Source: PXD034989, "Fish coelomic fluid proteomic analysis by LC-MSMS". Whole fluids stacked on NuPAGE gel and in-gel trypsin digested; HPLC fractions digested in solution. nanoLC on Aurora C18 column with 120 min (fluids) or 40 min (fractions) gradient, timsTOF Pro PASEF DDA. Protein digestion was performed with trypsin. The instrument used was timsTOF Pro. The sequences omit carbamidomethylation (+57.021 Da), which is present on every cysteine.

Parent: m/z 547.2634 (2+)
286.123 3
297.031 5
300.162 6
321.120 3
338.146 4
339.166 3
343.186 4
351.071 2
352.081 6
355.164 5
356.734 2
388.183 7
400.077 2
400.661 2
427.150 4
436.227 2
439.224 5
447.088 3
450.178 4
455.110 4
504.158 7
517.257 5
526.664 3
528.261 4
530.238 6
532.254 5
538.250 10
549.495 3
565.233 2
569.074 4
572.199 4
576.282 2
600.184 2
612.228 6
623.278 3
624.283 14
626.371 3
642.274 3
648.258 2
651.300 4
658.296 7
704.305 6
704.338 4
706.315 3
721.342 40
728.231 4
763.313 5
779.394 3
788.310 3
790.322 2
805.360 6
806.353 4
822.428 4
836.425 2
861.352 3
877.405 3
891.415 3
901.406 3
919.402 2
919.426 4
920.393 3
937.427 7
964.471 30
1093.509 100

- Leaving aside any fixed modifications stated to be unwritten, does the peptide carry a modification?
  No.

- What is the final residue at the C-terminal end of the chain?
  Arginine, symbol R.

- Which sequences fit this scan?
  * ESRPGMFNR [near certain]

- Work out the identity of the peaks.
  y3 at 436.227, y5 at 624.283, y6 at 721.342, y7^2 at 439.224, y8 at 964.471, b6 at 658.296, b7 at 805.360, b8 at 919.402, parent-H2O^2 at 538.250, parent at 1093.509, internal PGM at 286.123, internal GMFN at 450.178

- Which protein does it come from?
  Nothepsin (nots, A0A8C9Z5Q9, Sander lucioperca), residues 46 to 54.